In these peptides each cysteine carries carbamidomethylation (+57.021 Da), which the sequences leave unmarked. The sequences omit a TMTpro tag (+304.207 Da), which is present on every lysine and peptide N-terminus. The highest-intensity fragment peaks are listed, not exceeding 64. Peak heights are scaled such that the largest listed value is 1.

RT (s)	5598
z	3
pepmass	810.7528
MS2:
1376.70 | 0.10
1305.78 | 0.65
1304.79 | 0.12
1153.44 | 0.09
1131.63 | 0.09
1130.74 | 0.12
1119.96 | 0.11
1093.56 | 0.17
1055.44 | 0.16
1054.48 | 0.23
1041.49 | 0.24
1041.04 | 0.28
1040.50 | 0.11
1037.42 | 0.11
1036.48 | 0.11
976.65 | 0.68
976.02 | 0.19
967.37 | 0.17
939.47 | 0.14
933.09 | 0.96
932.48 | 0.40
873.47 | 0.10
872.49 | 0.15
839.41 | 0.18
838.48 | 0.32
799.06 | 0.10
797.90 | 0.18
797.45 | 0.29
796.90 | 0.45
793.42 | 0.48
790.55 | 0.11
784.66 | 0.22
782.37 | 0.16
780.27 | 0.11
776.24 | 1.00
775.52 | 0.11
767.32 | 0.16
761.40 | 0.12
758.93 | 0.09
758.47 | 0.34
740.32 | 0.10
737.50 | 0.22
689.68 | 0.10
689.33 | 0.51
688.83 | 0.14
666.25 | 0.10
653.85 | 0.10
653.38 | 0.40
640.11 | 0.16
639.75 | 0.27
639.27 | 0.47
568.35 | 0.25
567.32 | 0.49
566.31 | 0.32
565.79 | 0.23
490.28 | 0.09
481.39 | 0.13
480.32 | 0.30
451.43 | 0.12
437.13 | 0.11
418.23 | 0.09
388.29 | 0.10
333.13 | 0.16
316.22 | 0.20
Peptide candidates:
#1 IVGGQLEEFVDTGDVSFSAR (very high, 99%)
Modifications: only the fixed ones
Formula: C101[13C]7H169N25[15N]2O36
Explained intensity: 33%
Bond coverage: 11 of 19
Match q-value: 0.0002
Taxon: Streptomyces formicae
Measured neutral mass: 2429.237 Da
Peak assignments: 316.22 is y3-NH3 or b4++, 333.13 is y3, 418.23 is b1, 480.32 is y4, 567.32 is y5, 666.25 is y6, 689.33 is b10++, 737.50 is b11-H2O++, 780.27 is y14++, 796.90 is b12++, 838.48 is y8, 839.41 is y8 isotope, 872.49 is b6, 873.47 is b6 isotope, 932.48 is b15++, 939.47 is y9, 976.02 is b16++, 1054.48 is y10, 1055.44 is y10 isotope, 1130.74 is b8, 1131.63 is b8 isotope, 1153.44 is y11, 1376.70 is b10

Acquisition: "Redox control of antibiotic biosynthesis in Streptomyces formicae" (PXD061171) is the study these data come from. Sampled organism(s): Streptomyces formicae. Sample conditions: material: whole-cell biomass; medium: SFM agar; time: 5 days growth. Digestion protease: trypsin. Spectra were recorded on Orbitrap Eclipse using CID fragmentation. Expect fragment mass errors of up to 0.5 m/z.